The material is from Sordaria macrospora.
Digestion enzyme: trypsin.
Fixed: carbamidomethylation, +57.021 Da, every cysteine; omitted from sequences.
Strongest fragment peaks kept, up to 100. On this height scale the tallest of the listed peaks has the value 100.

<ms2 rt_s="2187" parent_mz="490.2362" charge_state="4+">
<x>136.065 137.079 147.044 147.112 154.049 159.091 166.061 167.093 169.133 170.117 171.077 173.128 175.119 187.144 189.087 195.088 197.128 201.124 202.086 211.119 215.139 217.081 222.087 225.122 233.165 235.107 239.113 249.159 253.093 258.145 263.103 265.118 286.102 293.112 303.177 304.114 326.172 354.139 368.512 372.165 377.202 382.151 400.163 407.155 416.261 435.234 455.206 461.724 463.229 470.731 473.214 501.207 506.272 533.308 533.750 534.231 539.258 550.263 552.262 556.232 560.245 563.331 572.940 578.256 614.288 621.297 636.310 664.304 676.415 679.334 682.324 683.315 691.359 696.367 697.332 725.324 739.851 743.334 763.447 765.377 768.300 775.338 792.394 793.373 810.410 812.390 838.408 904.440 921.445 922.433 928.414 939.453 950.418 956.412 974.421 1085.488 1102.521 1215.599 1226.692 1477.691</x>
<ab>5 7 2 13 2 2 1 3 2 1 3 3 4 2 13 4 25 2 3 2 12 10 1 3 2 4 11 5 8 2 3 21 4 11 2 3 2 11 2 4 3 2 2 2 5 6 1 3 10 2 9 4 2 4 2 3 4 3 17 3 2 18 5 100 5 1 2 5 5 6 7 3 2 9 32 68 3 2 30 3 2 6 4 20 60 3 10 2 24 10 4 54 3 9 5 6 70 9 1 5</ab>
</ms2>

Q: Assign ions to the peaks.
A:
ion	m/z
y1 +K	147.112
y3 +TE	377.202
y4 +R	533.308
y5 +Y	696.367
y6 +N	810.410
y7 +E	939.453
y8 +Y	1102.521
y9 +L	1215.599
y11 +DF	1477.691
b6	743.334
y2-H2O	258.145
y5-NH3	679.334
y6-H2O	792.394
y6-NH3	793.373
y7-H2O	921.445
y7-NH3	922.433
y8-NH3	1085.488
b2-H2O	225.122
b3-H2O	326.172
b4-H2O	463.229
b5-H2O	578.256
b6-H2O	725.324
b7-H2O	838.408
a2	215.139
internal-TH-CO	211.119
internal-DF-CO	235.107
internal-TH	239.113
internal-HD	253.093
internal-DF	263.103
internal-YE-CO	265.118
internal-YE	293.112
internal-THD	354.139
internal-HDF	400.163
internal-YEN	407.155
internal-THDF	501.207
internal-YRTE	550.263

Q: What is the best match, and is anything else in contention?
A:
* EITHDFLYENYRTEK (confidence 99%)
Probably co-isolated: SESLFLQR, charge 2, m/z 490.26; its peaks: y1 175.119, b2 217.081, y2 303.177, b3 304.114, y3 416.261, y4 563.331, y5 676.415, y6 763.447